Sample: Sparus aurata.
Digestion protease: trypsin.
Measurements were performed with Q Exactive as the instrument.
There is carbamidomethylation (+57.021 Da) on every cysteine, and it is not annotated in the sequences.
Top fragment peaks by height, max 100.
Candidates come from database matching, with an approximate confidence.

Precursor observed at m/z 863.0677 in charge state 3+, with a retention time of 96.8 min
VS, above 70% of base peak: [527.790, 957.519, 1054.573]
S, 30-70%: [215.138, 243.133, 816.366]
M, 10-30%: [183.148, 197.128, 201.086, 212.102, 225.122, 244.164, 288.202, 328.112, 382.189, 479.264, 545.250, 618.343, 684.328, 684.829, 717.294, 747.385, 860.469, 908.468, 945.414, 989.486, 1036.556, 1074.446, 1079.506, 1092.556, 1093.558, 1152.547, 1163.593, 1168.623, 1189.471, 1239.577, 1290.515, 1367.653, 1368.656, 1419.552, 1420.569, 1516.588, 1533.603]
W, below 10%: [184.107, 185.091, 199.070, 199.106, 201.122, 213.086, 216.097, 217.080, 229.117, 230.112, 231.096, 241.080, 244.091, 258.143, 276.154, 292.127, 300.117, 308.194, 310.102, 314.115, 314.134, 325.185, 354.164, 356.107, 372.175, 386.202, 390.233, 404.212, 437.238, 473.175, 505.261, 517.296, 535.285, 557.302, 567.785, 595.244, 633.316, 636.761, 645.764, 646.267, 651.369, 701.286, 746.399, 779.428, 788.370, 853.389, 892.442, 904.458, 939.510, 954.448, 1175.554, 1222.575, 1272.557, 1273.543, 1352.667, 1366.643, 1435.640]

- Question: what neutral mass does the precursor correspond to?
  With 1.00728 as the proton mass, (m/z − 1.00728) × 3 = 2586.181 Da.

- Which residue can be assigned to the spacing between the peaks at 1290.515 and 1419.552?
  The step is 129.037; glutamate (E) has residue mass 129.043 and matches it.

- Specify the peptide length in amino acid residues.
  The peptide is 22 residues long.

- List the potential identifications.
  {"MLHYGDVEEDTENPPIETLQEK": "secure, 99%"}

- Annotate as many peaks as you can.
  y2 276.154; y3 404.212; y4 517.296; y5 618.343; y6 747.385; y7 860.469; y8 957.519; y8++ 479.264; y9 1054.573; y9++ 527.790; y10 1168.623; b3 382.189; b4 545.250; b6 717.294; b7 816.366; b8 945.414; b9 1074.446; b10 1189.471; b10++ 595.244; b11 1290.515; b11++ 645.764; b12 1419.552; b13 1533.603; y2-H2O 258.143; y3-H2O 386.202; y8-H2O 939.510; y9-H2O 1036.556; b11-H2O++ 636.761; b12-H2O++ 701.286; b13-NH3 1516.588; a7 788.370; internal-NP-CO 184.107; internal-TL-H2O 197.128; internal-DT-H2O 199.070; internal-VE-CO 201.122; internal-NP 212.102; internal-TE-H2O 213.086; internal-TL 215.138; internal-EN-CO 216.097; internal-DT 217.080; internal-IE-H2O 225.122; internal-VE 229.117; internal-TE 231.096; internal-IE 243.133; internal-EN 244.091; internal-PPI 308.194; internal-PPIE 437.238; internal-HYGD 473.175; internal-PPIETL 651.369; b11++ isotope 646.267

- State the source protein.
  Engulfment and cell motility 3 (ELMO3, A0A671UVL0), residues 570 to 591.